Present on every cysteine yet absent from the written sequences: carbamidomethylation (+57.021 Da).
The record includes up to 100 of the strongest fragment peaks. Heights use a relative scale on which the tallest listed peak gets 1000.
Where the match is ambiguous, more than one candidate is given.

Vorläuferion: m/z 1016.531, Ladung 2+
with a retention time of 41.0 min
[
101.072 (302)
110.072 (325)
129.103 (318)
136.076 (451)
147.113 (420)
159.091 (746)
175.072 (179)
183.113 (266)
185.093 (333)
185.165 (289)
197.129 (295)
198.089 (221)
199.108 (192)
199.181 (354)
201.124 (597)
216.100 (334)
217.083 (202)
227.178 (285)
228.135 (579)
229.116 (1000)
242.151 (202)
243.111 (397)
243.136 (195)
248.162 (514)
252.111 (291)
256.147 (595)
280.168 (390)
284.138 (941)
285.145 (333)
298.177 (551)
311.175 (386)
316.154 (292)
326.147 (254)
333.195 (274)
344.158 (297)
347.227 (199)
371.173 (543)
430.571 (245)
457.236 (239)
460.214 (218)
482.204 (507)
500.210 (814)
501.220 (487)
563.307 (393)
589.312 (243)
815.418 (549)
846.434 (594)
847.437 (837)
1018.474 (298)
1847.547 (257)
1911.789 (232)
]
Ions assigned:
ion	m/z
b2	229.116
internal-PWSE	500.210
imm(W)	159.091
a2	201.124
y7	846.434
internal-PWS	371.173
y2	248.162
y1	147.113
y5	563.307
y1-H2O	129.103
imm(Q)	101.072
y3	347.227
Leading candidate: LDLSSNQLTTLPWSEVTK
Conf.: 90%
Modified residues: none
Formula: C90H146N22O31
Theoretical neutral mass: 2031.0524 Da
Share of listed intensity explained: 32%
Cleavages seen: 6 of 17
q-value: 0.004
Measured neutral mass: 2031.047 Da
Order not fixed by the main ion series: L1-D2, L3-L11, P12-W13, S14-E15

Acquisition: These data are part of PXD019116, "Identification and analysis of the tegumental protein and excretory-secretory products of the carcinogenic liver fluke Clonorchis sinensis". The study covers Rattus norvegicus and Clonorchis sinensis. Experimental condition: time: adult stage. Proteins were subjected to digestion with trypsin. Source instrument: LTQ Orbitrap Elite.